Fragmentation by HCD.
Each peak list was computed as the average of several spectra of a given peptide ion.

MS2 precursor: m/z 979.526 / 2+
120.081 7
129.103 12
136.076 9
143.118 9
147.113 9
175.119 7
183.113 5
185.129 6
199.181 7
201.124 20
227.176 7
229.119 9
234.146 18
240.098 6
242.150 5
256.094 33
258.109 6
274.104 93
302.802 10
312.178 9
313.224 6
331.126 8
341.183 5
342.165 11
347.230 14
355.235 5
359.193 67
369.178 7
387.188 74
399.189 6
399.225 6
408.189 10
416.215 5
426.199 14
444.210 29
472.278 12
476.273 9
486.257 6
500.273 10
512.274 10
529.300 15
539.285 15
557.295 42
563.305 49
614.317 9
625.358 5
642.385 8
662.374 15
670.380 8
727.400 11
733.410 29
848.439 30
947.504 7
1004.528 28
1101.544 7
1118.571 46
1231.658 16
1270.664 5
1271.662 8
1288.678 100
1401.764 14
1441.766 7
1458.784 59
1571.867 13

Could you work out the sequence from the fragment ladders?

The uncharged mass of the precursor at m/z 979.526 (2+) is 1957.037 Da.

y ladder, read from the C-terminal end, beginning with water plus a proton (19.018):
y1 147.113: +128.095 = K
y2 234.146: +87.033 = S
y3 347.230: +113.084 = L/I
y4 476.273: +129.043 = E
y5 563.305: +87.032 = S
y6 662.374: +99.069 = V
y7 733.410: +71.036 = A
y8 848.439: +115.029 = D
y9 947.504: +99.065 = V
y10 1004.528: +57.024 = G
y11 1118.571: +114.043 = N
y12 1231.658: +113.087 = L/I
y13 1288.678: +57.020 = G
y14 1401.764: +113.086 = L/I
y15 1458.784: +57.020 = G
y16 1571.867: +113.083 = L/I
What remains between the final y ion and the whole peptide (MH+)? 386.18 = a gap of unknown composition

b-ion ladder, read starting at the N-terminus, from a single proton (1.007):
b 274.104: +273.097 = perhaps S + W (order unknown)
b 387.188: +113.084 = L/I
b 500.273: +113.085 = L/I
b 557.295: +57.022 = G
b 670.380: +113.085 = L/I
b 727.400: +57.020 = G

Reading, N- to C-terminus: <gap 273.097>LLGLGLNGVDAVSELSK (unresolved stretches are given as masses). Mass does not tell L from I, so L stands for either.

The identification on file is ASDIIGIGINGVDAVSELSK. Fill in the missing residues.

The gap of 273.097 is ASD, calculated 273.096.
Peptide mass: 1957.037 Da (calculated).

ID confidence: 0.99
Explained peaks:
* 129.10 = y(1)-H2O
* 147.11 = y(1)
* 183.11 = int LS-H2O
* 199.18 = int II-CO
* 201.12 = int LS
* 227.18 = int II
* 229.12 = int DI
* 234.15 = y(2)
* 256.09 = b(3)-H2O
* 274.10 = b(3)
* 347.23 = y(3)
* 359.19 = a(4)
* 369.18 = b(4)-H2O
* 387.19 = b(4)
* 399.23 = int DIIG
* 472.28 = a(5)
* 476.27 = y(4)
* 500.27 = b(5)
* 529.30 = a(6)
* 539.29 = b(6)-H2O
* 557.30 = b(6)
* 563.31 = y(5)
* 642.39 = a(7)
* 662.37 = y(6)
* 670.38 = b(7)
* 727.40 = b(8)
* 733.41 = y(7)
* 848.44 = y(8)
* 947.50 = y(9)
* 1004.53 = y(10)
* 1101.54 = y(11)-NH3
* 1118.57 = y(11)
* 1231.66 = y(12)
* 1270.66 = y(13)-H2O
* 1271.66 = y(13)-NH3
* 1288.68 = y(13)
* 1401.76 = y(14)
* 1441.77 = y(15)-NH3
* 1458.78 = y(15)
* 1571.87 = y(16)